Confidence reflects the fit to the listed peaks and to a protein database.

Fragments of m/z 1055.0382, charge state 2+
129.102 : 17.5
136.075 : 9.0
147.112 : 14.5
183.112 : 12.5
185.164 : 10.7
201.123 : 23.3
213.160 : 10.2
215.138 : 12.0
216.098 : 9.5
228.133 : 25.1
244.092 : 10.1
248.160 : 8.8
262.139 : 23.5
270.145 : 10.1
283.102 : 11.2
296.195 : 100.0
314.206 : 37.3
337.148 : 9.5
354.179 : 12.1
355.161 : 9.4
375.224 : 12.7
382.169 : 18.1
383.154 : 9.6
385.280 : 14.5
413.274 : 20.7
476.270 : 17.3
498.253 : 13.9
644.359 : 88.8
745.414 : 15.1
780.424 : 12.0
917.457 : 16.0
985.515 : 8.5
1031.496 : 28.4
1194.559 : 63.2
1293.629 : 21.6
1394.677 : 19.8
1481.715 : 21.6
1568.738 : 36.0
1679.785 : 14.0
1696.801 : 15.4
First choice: VTIVQSSTVYND[+57.0215]TPATIDK
Probability: 0.45
Alternatives: VTIVQSSTVYND[+57.0215]TPATLDK [0.45]
Neutral mass: 2108.062 Da
Annotation, taking the likeliest candidate: 147.11 y1, 262.14 y2, 375.22 y3, 476.27 y4, 644.36 y6, 745.41 y7, 917.46 y8, 1031.50 y9, 1194.56 y10, 1293.63 y11, 1394.68 y12, 1481.72 y13, 1568.74 y14, 1696.80 y15, 201.12 b2, 314.21 b3, 413.27 b4, 129.10 y1-H2O, 1679.79 y15-NH3, 183.11 b2-H2O, 296.20 b3-H2O, 385.28 a4, 185.16 internal IV-CO, 213.16 internal IV, 215.14 internal TI, 216.10 internal QS, 228.13 internal VQ, 270.15 internal TPA, 498.25 internal PATID, 136.08 imm Y

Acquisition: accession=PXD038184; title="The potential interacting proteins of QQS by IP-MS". The specimen is from Arabidopsis thaliana. The sample: material: anthers; time: flower stage 12-15; extract: immunoprecipitate. Protease used: trypsin. Instrument used: LTQ. Fragmentation used: HCD.